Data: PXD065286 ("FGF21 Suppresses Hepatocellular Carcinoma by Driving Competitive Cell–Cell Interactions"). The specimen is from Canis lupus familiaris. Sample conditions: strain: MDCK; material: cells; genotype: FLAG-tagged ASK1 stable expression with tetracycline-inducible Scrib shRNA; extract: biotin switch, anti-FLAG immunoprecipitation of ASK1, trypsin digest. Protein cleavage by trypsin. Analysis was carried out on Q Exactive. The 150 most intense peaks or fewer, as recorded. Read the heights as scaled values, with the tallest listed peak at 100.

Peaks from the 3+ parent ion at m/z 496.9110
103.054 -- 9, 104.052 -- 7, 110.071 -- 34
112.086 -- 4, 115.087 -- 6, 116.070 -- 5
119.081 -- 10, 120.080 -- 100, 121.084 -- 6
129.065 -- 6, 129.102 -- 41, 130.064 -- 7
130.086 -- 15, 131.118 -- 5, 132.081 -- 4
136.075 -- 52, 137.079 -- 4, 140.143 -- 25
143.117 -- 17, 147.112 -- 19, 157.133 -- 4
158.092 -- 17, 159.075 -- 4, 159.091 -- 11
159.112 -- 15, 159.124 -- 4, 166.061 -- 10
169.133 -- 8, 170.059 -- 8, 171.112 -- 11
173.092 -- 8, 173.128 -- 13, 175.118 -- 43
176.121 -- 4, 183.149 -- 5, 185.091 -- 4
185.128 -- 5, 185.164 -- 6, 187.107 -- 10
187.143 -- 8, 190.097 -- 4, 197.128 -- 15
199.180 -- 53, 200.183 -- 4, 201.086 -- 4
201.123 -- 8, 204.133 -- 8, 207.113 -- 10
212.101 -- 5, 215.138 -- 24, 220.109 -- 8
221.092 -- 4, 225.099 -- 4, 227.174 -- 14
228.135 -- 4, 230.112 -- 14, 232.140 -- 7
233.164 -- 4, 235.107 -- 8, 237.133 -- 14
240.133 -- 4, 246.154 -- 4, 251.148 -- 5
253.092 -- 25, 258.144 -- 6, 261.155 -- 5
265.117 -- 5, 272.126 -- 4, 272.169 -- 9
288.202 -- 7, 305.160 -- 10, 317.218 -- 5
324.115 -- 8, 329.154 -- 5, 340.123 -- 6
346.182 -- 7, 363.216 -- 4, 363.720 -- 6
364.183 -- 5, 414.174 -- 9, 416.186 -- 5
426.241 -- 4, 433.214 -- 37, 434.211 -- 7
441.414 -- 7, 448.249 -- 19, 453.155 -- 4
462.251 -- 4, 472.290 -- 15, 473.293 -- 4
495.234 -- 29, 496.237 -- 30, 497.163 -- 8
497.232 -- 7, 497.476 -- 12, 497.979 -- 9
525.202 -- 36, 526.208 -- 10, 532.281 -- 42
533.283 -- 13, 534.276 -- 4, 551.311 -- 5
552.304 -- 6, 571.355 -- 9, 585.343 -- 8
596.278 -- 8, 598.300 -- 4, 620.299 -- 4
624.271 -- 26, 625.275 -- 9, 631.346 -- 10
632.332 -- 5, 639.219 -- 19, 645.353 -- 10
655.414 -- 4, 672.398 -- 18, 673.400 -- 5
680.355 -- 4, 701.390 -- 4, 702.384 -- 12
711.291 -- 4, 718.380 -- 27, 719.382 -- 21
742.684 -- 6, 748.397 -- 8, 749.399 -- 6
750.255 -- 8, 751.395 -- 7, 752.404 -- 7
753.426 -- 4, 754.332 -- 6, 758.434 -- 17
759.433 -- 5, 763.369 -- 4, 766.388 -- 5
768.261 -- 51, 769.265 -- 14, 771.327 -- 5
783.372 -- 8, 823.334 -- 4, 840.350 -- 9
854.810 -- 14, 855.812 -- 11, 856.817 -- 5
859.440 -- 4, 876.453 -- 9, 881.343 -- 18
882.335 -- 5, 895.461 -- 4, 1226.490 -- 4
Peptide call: DHSGQVFSVVSNGR
How sure: 0.99
Chemical formula: C62H97N21O22; Precursor error: -0.4 ppm; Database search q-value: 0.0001; Neutral mass: 1487.711 Da
Ion assignments: 175.118 y1 +R, 232.140 y2 +G, 346.182 y3 +N, 433.214 y4 +S, 532.281 y5 +V, 631.346 y6 +V, 718.380 y7 +S, 253.092 b2 +DH, 340.123 b3 +S, 525.202 b5 +GQ, 624.271 b6 +V, 158.092 y1-17, 329.154 y3-17, 416.186 y4-17, 840.350 b8-18, 225.099 a2, 596.278 a6, 110.071 imm H, 112.086 imm R-17, 120.080 imm F, 121.084 imm F M+1, 176.121 y1 M+1, 526.208 b5 M+1, 533.283 y5 M+1, 625.275 b6 M+1, 719.382 y7 M+1